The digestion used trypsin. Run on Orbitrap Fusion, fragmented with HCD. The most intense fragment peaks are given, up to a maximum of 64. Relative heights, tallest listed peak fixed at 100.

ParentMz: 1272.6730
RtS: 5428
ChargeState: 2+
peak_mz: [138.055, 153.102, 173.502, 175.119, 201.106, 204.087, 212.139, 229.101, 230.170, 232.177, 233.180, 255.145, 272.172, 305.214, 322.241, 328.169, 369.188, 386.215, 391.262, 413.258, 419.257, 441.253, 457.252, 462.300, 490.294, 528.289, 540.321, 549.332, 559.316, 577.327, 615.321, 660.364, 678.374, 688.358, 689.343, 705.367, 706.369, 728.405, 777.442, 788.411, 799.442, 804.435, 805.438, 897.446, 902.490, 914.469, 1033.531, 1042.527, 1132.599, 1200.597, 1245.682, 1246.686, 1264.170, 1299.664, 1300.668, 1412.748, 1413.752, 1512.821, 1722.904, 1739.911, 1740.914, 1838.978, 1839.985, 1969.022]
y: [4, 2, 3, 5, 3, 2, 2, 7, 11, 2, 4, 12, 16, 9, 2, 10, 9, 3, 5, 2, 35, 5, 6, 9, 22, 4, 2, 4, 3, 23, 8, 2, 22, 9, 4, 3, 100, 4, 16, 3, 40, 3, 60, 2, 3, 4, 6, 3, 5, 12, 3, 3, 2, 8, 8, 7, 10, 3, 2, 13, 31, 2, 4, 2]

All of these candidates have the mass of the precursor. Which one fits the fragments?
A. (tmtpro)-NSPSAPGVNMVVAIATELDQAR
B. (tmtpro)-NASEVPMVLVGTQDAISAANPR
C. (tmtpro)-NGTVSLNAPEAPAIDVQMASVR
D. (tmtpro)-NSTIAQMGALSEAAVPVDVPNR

Answer: B
Matched b and y ions per candidate: 2 for A, 24 for B, 3 for C and 3 for D.

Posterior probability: 0.99
Labelled peaks: 175.119 -> y1, 272.172 -> y2, 386.215 -> y3, 457.252 -> y4, 528.289 -> y5, 615.321 -> y6, 728.405 -> y7, 799.442 -> y8, 914.469 -> y9, 1042.527 -> y10, 1200.597 -> y12, 1299.664 -> y13, 1412.748 -> y14, 1739.911 -> y17, 1838.978 -> y18, 419.257 -> b1, 490.294 -> b2, 577.327 -> b3, 706.369 -> b4, 805.438 -> b5, 902.490 -> b6, 1033.531 -> b7, 1132.599 -> b8, 1245.682 -> b9, 255.145 -> y2-NH3, 369.188 -> y3-NH3, 897.446 -> y9-NH3, 559.316 -> b3-H2O, 688.358 -> b4-H2O, 689.343 -> b4-NH3, 788.411 -> b5-NH3, 391.262 -> a1, 462.300 -> a2, 549.332 -> a3, 678.374 -> a4, 777.442 -> a5, 1264.170 -> p-NH3++, 201.106 -> int. PM-CO, 229.101 -> int. PM, 328.169 -> int. VPM, 441.253 -> int. PMVL, 540.321 -> int. PMVLV, 305.214 -> cleaved tag, 1246.686 -> b9 iso1, 1300.668 -> y13 iso1, 1413.752 -> y14 iso1